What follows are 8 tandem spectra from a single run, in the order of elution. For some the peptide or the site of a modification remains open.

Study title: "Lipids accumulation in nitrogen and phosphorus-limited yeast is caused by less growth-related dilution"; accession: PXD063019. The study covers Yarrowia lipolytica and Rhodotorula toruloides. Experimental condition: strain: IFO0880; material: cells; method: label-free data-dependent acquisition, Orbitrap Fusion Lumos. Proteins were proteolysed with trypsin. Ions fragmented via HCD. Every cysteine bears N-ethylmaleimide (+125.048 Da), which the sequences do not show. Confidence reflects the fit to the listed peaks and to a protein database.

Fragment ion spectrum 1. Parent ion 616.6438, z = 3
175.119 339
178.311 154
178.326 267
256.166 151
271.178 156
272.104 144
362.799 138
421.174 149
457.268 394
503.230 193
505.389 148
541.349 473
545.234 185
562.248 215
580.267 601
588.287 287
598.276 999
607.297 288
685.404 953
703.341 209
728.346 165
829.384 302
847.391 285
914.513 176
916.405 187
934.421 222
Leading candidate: SRSGSVEGSSTQGSPVVAR
Confidence: 90%
Cleavages seen: 6 of 18 | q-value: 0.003 | Order taken from the database: S1-E7, G8-S9, T11-Q12, G13-S14, P15-A18
Identified fragments:
- 175.119: y1 +R
- 541.349: y5
- 271.178: y5^2+
- 685.404: y7 +GS
- 914.513: y9 +TQ
- 703.341: b7
- 847.391: b9 +GS
- 934.421: b10 +S
- 829.384: b9-H2O
- 916.405: b10-H2O

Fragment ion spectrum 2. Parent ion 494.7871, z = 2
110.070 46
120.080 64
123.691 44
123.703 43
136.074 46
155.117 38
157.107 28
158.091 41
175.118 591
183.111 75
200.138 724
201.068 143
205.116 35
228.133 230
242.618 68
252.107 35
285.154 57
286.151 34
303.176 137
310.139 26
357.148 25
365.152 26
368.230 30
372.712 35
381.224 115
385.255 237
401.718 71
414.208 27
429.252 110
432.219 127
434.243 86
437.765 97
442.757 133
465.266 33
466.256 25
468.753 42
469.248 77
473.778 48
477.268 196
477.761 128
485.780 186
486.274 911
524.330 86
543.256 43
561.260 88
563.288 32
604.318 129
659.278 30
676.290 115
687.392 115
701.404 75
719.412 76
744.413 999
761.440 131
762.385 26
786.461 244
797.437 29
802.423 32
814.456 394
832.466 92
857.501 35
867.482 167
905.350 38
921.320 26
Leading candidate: NLGYRPIR
Confidence: 70%
Competing matches: anything else (30%)
Identified fragments:
- 175.118: y1 +R
- 385.255: y3 +PI
- 761.440: y6 +GYR
- 381.224: y6^2+
- 437.765: y7^2+ +L
- 228.133: b2 +NL
- 285.154: b3 +G
- 604.318: b5 +YR
- 814.456: b7 +PI
- 157.107: y1-H2O
- 158.091: y1-NH3
- 368.230: y3-NH3
- 524.330: y4-NH3
- 687.392: y5-NH3
- 744.413: y6-NH3
- 372.712: y6-NH3^2+
- 857.501: y7-NH3
- 429.252: y7-NH3^2+
- 200.138: a2
- 786.461: a7
- 485.780: parent-H2O^2+
- 486.274: parent-NH3^2+
- 136.074: imm(Y)

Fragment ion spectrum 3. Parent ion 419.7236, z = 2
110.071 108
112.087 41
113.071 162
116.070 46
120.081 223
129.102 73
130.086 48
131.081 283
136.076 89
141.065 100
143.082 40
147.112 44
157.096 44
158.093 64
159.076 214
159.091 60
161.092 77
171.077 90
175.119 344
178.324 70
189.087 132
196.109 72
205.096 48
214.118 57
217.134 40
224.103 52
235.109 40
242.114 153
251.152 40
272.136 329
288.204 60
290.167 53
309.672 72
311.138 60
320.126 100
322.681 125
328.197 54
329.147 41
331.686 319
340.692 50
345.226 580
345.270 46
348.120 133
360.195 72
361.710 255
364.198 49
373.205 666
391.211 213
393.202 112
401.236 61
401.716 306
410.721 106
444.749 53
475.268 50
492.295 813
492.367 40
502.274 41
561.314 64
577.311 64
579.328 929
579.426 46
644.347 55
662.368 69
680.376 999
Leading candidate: GTTSFGLR
Confidence: 98%
Cleavages seen: 7 of 7 | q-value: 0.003 | Order taken from the database: none
Identified fragments:
- 175.119: y1 +R
- 288.204: y2 +L
- 345.226: y3 +G
- 492.295: y4 +F
- 579.328: y5 +S
- 290.167: y5^2+
- 680.376: y6 +T
- 340.692: y6^2+
- 391.211: y7^2+ +T
- 159.076: b2 +GT
- 158.093: y1-NH3
- 328.197: y3-NH3
- 475.268: y4-NH3
- 561.314: y5-H2O
- 662.368: y6-H2O
- 331.686: y6-H2O^2+
- 141.065: b2-H2O
- 242.114: b3-H2O
- 329.147: b4-H2O
- 131.081: a2
- 410.721: parent-H2O^2+
- 161.092: internal-TS-CO
- 171.077: internal-TS-H2O
- 189.087: internal-TS
- 205.096: internal-FG
- 235.109: internal-SF
- 112.087: imm(R-NH3)
- 120.081: imm(F)

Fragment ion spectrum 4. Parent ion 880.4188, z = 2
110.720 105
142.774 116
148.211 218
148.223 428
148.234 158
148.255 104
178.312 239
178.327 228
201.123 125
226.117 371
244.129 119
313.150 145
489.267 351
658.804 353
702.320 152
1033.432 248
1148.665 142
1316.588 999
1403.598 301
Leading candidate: GSVLSPSVDDENAPASSK
Confidence: 90%
Cleavages seen: 5 of 17 | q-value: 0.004 | Order taken from the database: G1-V3, P6-V8, D9-A13, P14-K18
Identified fragments:
- 489.267: y5
- 1033.432: y10
- 1316.588: y13 +PSV
- 658.804: y13^2+
- 702.320: y14^2+ +S
- 244.129: b3 +GSV
- 226.117: b3-H2O
- 201.123: internal-LS

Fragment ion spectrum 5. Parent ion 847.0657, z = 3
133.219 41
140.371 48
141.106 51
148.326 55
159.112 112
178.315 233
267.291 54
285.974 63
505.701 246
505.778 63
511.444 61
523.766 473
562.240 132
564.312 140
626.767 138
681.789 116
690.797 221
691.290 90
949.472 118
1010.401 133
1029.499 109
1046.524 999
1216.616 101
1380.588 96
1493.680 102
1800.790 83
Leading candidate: not identified

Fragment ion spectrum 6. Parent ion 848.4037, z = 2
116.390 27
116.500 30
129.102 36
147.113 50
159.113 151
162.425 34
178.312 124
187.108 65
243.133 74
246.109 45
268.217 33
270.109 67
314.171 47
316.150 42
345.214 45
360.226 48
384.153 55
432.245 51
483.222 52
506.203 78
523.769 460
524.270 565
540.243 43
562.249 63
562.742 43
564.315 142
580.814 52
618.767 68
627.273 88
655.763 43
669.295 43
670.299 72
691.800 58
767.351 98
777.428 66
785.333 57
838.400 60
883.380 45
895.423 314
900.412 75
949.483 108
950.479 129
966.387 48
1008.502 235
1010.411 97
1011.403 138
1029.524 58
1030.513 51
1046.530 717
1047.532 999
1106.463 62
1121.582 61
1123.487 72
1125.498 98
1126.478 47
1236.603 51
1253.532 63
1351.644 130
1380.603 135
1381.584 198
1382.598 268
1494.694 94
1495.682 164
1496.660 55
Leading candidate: SGTVDDILGAYGDSPTK
Confidence: 99%
Cleavages seen: 11 of 16 | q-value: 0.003 | Order taken from the database: S1-T3, Y11-D13, P15-T16
Identified fragments:
- 147.113: y1 +K
- 345.214: y3 +PT
- 432.245: y4 +S
- 767.351: y7 +YGD
- 838.400: y8 +A
- 895.423: y9 +G
- 1008.502: y10 +L
- 1121.582: y11 +I
- 1236.603: y12 +D
- 1351.644: y13 +D
- 246.109: b3 +SGT
- 129.102: y1-H2O
- 670.299: b7-H2O

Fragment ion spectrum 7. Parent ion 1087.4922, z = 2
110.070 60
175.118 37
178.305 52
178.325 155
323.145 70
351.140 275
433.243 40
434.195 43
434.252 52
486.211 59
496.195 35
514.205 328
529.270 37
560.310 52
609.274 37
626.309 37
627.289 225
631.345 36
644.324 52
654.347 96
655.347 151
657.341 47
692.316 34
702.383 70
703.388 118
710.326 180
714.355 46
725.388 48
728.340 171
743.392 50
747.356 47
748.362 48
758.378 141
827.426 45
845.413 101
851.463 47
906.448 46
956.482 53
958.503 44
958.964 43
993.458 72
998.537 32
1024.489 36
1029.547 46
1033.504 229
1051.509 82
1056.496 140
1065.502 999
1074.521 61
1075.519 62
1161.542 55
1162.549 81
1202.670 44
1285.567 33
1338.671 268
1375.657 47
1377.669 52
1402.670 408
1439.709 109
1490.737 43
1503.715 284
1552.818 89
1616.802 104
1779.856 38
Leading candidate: not identified

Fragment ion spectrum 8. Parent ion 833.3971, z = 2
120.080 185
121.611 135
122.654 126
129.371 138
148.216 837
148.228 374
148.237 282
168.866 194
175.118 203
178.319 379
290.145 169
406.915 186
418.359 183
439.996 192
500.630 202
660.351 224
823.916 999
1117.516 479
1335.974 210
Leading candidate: no confident match